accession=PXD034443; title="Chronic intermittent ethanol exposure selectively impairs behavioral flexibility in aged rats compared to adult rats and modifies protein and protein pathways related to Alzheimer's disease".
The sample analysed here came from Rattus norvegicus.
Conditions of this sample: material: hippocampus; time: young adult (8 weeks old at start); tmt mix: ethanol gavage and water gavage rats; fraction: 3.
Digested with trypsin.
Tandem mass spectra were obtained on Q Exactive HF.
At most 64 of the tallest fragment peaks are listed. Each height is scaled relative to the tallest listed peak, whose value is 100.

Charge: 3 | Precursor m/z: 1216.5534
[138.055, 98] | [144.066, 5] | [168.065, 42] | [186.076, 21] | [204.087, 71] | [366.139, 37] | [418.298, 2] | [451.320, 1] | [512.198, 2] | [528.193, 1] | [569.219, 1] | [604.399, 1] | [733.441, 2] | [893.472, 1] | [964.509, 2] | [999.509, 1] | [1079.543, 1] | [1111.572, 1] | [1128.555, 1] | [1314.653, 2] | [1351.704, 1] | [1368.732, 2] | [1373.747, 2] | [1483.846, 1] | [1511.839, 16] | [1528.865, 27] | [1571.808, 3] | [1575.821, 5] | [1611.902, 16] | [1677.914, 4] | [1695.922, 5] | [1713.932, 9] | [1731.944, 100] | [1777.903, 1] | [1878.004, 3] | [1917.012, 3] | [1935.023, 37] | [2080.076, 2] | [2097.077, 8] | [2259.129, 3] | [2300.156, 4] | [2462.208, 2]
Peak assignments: {"y1 +K[TMTpro]": 451.320, "y7": 1111.572, "b1 +[TMTpro]-L": 418.298, "b3 +SV": 604.399, "b4 +E": 733.441, "b5 +C[Carbamidomethyl]": 893.472, "b6 +A": 964.509, "ox HexNAc fragment": 138.055, "ox HexNAc fragment": 144.066, "ox HexNAc-2H2O": 168.065, "ox HexNAc-H2O": 186.076, "ox HexNAc": 204.087, "ox HexHexNAc": 366.139, "ox HexHexNAcFuc": 512.198, "ox Hex2HexNAc": 528.193, "Y0": 1528.865, "Y1": 1731.944, "Y1+Fuc": 1878.004, "Y2": 1935.023, "Y3": 2097.077, "Y4": 2259.129}
Best candidate: [TMTpro]-LSVEC[Carbamidomethyl]ANK[TMTpro] with an N-glycan of about 2118 Da, composition not settled, taking the precursor as the M+1 isotope peak
Posterior probability: 90%
Neutral mass: 3646.638 Da